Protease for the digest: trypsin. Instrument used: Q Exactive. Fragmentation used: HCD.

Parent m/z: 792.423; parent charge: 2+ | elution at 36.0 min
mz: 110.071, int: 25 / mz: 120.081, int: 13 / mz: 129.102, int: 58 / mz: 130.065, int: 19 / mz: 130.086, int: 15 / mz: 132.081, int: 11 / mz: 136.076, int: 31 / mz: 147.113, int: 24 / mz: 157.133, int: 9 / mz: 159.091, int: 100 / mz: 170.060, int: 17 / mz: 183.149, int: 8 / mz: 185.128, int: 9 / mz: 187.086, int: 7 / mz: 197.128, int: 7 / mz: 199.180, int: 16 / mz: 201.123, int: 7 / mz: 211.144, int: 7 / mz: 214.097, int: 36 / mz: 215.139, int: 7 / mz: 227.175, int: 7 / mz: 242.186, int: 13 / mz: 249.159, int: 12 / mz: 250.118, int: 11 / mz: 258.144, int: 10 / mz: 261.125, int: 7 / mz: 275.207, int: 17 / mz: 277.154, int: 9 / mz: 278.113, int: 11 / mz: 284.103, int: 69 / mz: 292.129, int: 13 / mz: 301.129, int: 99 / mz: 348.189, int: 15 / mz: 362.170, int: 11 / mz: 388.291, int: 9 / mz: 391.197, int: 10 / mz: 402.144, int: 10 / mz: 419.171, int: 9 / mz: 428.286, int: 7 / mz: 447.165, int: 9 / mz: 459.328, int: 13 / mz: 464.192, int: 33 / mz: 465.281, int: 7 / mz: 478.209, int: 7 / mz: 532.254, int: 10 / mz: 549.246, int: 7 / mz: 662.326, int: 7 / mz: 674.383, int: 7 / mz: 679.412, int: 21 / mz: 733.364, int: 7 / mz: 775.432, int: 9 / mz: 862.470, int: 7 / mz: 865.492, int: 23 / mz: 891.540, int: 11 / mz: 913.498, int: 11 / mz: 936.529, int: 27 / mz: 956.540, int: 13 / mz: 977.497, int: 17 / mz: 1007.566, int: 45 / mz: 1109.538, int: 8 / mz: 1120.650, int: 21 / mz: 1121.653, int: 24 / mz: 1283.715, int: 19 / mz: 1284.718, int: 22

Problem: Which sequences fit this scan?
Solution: WNYLAAWGYALKK - almost certain

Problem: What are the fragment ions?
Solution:
m/z 129.10: y1-H2O
m/z 130.09: y1-NH3
m/z 136.08: Imm-Y
m/z 147.11: y1
m/z 157.13: int. LA-CO
m/z 159.09: Imm-W
m/z 185.13: int. LA
m/z 242.19: int. LK
m/z 249.16: int. YL-CO
m/z 250.12: int. NY-CO
m/z 275.21: y2
m/z 277.15: int. YL
m/z 278.11: int. NY
m/z 284.10: b2-NH3
m/z 292.13: int. GYA
m/z 301.13: b2
m/z 348.19: int. YLA
m/z 388.29: y3
m/z 391.20: int. NYL
m/z 447.17: b3-NH3
m/z 459.33: y4
m/z 464.19: b3
m/z 478.21: int. AWGY
m/z 679.41: y6
m/z 865.49: y7
m/z 936.53: y8
m/z 1007.57: y9
m/z 1120.65: y10
m/z 1121.65: y10 iso1
m/z 1283.72: y11
m/z 1284.72: y11 iso1